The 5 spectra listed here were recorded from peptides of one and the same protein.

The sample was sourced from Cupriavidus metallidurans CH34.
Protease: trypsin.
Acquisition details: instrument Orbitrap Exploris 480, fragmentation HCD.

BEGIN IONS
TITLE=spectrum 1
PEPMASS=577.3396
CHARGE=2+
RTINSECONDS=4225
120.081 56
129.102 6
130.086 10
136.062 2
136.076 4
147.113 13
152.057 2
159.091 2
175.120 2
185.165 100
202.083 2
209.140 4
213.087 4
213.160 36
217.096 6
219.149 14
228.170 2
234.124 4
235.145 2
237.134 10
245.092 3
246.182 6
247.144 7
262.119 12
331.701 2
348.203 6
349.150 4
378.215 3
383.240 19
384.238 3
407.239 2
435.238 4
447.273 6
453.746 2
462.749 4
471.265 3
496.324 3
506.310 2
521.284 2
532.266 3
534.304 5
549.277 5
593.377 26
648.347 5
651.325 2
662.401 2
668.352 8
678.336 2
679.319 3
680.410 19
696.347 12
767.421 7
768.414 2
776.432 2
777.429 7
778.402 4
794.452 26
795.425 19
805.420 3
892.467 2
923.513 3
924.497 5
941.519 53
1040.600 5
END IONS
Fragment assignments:
120.081: Imm-F
129.102: y1-18
130.086: y1-17
147.113: y1
185.165: a2
202.083: int NS
209.140: int HV-28
213.160: b2
219.149: int VF-28
228.170: y2-18
234.124: int FN-28
237.134: int HV
246.182: y2
247.144: int VF
262.119: int FN
331.701: y6-18^2+
348.203: int PLH
349.150: int FNS
383.240: y3
435.238: int SPLH
447.273: int PLHV
462.749: y8-17^2+
471.265: y8^2+
496.324: y4
593.377: y5
662.401: y6-18
680.410: y6
777.429: y7-17
794.452: y7
923.513: y8-18
924.497: y8-17
941.519: y8
Best match: LVFNSPLHVK
Certainty: 0.99

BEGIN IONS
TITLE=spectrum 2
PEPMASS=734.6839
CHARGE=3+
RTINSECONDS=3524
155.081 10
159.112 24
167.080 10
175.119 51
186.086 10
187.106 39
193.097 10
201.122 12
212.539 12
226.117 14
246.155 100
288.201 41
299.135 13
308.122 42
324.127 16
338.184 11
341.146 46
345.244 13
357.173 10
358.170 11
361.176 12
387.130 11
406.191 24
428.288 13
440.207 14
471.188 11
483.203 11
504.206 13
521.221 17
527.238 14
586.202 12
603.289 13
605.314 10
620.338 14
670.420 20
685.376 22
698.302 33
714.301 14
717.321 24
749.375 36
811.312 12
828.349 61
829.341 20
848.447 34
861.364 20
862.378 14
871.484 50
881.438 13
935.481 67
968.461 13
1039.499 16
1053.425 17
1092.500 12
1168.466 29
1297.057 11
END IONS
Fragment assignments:
226.117: int PGA
308.122: b3
345.244: y3
357.173: int VEQ
358.170: int DKN
440.207: int PGADV
471.188: b4
483.203: b9-17^2+
504.206: int VEQM(ox)
527.238: b10^2+
586.202: b5
620.338: y5
714.301: b6
749.375: y6
811.312: b7-17
828.349: b7
848.447: y7
871.484: y8-64
935.481: y8
1168.466: b11
Best match: SGYYDKNPGADVSVEQM(ox)VVK
Certainty: 0.99

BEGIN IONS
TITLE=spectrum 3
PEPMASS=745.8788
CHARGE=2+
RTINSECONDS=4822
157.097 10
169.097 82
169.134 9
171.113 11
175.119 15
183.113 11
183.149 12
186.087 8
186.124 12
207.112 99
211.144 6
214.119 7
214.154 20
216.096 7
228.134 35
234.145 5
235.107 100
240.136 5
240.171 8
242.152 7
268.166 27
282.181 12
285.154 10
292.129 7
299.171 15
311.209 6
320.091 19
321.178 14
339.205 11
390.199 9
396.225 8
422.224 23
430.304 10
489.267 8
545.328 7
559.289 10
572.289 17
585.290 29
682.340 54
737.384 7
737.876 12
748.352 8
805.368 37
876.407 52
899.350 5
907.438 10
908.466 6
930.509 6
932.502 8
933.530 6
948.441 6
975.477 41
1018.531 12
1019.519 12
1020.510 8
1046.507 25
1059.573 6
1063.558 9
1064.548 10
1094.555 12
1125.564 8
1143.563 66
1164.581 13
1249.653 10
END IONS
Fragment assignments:
169.097: int PA
171.113: int AV
183.149: int IP-28
207.112: a2
211.144: int IP
228.134: int VAG
234.145: y2
235.107: b2
242.152: int AVA
268.166: int PAV
282.181: int IPA
292.129: int AGY
299.171: int AVAG
321.178: y3
339.205: int PAVA
396.225: int PAVAG
422.224: y4
559.289: int PAVAGY
572.289: y11^2+
585.290: y5
748.352: y6
805.368: y7
876.407: y8
975.477: y9
1046.507: y10
1125.564: y11-18
1143.563: y11
Best match: AYIPAVAGYYTSSK
Certainty: 0.99

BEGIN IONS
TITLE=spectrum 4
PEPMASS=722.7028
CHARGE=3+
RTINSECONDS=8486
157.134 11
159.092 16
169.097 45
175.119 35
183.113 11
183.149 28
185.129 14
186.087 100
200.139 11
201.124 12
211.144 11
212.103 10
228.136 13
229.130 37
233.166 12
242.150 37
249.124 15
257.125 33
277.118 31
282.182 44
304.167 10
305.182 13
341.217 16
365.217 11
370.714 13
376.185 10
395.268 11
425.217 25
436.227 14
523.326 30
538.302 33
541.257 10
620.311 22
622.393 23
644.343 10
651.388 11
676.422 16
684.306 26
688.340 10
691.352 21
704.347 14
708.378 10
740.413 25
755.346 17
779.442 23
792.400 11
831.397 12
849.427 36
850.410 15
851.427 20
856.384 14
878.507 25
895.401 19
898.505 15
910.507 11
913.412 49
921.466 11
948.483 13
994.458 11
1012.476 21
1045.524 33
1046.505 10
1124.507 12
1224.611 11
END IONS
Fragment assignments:
186.087: b3
200.139: y2-18
201.124: y2-17
229.130: a4
257.125: b4
282.182: int PAI
305.182: y3
341.217: int LQV
376.185: int VFE
395.268: int PAIL
425.217: b6
436.227: y4
523.326: int PAILQ
538.302: b7
620.311: y6-64
622.393: int PAILQV
651.388: b8
684.306: y6
755.346: y7
779.442: b9
856.384: y8
878.507: b10
895.401: y9-18
913.412: y9
948.483: y10-64
994.458: y10-18
1012.476: y10
1124.507: y11-17
Best match: AGGAPAILQVFEVGTATM(ox)MSAK
Certainty: 0.95

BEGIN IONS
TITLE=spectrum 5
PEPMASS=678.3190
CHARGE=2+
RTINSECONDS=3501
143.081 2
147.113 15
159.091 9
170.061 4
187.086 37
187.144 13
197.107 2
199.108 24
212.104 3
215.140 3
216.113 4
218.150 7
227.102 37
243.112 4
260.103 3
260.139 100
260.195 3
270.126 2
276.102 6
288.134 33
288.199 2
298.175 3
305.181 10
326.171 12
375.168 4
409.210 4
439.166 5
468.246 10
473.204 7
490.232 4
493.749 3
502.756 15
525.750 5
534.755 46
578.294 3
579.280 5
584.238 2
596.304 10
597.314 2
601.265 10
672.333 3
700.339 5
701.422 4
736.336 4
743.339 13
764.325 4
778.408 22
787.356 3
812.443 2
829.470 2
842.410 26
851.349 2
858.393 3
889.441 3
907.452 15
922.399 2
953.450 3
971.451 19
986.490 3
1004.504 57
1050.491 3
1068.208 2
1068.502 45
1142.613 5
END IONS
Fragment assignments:
147.113: y1
159.091: Imm-W
199.108: int PE-28
218.150: y2
227.102: int PE
260.139: a2
270.126: b2-18
276.102: int M(ox)Q
288.134: b2
305.181: y3
326.171: int PEV
375.168: int VM(ox)Q
439.166: int M(ox)QY
468.246: y4
473.204: int PEVM(ox)
502.756: y9-64^2+
525.750: y9-18^2+
534.755: y9^2+
578.294: y5-18
579.280: y5-17
596.304: y5
601.265: int PEVM(ox)Q
743.339: y6
764.325: int PEVM(ox)QY
778.408: y7-64
842.410: y7
907.452: y8-64
971.451: y8
1004.504: y9-64
1050.491: y9-18
1068.502: y9
Best match: TWPEVM(ox)QYSAK
Certainty: 0.99

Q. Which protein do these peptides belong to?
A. sn-glycerol-3-phosphate-binding periplasmic protein UgpB (ugpB, Q1LLP2).

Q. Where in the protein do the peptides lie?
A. AGGAPAILQVFEVGTATMMSAK (79-100), AYIPAVAGYYTSSK (121-134), TWPEVMQYSAK (167-177), LVFNSPLHVK (222-231), SGYYDKNPGADVSVEQMVVK (359-378).

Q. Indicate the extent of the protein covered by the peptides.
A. 18% (77 of 436 residues).